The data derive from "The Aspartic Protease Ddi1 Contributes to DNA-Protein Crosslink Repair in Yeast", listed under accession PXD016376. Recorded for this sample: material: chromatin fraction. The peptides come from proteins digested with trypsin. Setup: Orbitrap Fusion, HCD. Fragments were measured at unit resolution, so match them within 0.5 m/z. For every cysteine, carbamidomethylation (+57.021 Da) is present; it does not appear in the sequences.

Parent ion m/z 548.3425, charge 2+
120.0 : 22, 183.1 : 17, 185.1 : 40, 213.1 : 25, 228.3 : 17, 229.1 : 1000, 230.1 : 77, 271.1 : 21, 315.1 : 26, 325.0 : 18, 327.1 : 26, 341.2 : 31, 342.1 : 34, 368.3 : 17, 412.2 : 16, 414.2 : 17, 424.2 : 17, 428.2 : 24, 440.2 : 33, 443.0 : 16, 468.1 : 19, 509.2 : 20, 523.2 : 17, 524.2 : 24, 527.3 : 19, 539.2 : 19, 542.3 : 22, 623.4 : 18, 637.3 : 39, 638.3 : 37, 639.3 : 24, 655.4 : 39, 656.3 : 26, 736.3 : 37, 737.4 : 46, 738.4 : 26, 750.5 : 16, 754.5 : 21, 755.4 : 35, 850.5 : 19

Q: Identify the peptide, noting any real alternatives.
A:
#1 VIGAVNTVIPL | high

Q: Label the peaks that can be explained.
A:
| m/z | ion |
|---|---|
| 185.1 | a2 |
| 213.1 | b2 |
| 229.1 | y2 |
| 341.2 | b4 |
| 342.1 | y3 |
| 440.2 | b5 |
| 524.2 | y5-H2O |
| 542.3 | y5 |
| 637.3 | b7-H2O |
| 655.4 | b7 |
| 736.3 | b8-H2O |
| 754.5 | b8 |
| 755.4 | y7 |